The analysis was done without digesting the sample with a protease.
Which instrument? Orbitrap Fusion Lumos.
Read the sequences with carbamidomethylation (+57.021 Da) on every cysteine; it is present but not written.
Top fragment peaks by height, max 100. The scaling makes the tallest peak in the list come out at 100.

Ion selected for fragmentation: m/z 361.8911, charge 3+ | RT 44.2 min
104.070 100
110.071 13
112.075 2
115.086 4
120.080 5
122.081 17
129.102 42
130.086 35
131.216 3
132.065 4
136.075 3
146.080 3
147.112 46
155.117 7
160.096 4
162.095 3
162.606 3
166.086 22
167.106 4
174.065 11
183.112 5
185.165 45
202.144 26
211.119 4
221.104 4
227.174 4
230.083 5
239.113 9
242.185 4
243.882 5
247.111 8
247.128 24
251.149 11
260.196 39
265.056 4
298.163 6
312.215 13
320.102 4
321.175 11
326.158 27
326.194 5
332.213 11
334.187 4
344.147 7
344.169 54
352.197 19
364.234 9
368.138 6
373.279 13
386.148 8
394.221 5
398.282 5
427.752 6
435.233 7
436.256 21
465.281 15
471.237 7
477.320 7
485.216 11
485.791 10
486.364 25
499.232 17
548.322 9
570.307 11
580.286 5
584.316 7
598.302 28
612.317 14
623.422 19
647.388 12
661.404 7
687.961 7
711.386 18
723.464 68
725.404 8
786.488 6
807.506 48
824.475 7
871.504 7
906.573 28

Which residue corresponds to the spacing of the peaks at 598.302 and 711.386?
The difference is 113.084, which corresponds to leucine or isoleucine (L/I), residue mass 113.084.

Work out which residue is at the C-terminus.
K, lysine.

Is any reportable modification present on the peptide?
Yes. To report: oxidation on M3.

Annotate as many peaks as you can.
y1 147.112
y2 260.196
y3 373.279
y4 486.364
y5 623.422
y5^2 312.215
y7 871.504
y7^2 436.256
y8^2 485.791
b5 598.302
b6 711.386
b7 824.475
y1-H2O 129.102
y1-NH3 130.086
y2-H2O 242.185
y7-CH4SO 807.506
y8-CH4SO 906.573
b5-H2O 580.286
b6-CH4SO 647.388
a2 185.165
a5 570.307
internal THL-H2O 334.187
internal THL 352.197
internal HLI 364.234
internal M[Oxidation]TH-H2O 368.138
internal M[Oxidation]TH 386.148
internal THLI 465.281
internal HLIL 477.320
internal VM[Oxidation]TH 485.216
internal M[Oxidation]THL 499.232
H immonium 110.071

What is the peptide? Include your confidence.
{"LVM[Oxidation]THLILK": "near certain"}

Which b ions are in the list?
b5, b6 and b7.

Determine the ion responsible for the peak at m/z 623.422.
m/z 623.422 is y5: the last 5 residues (HLILK), charge 1+.

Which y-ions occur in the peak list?
y1, y2, y3, y4, y5, y7 and y8.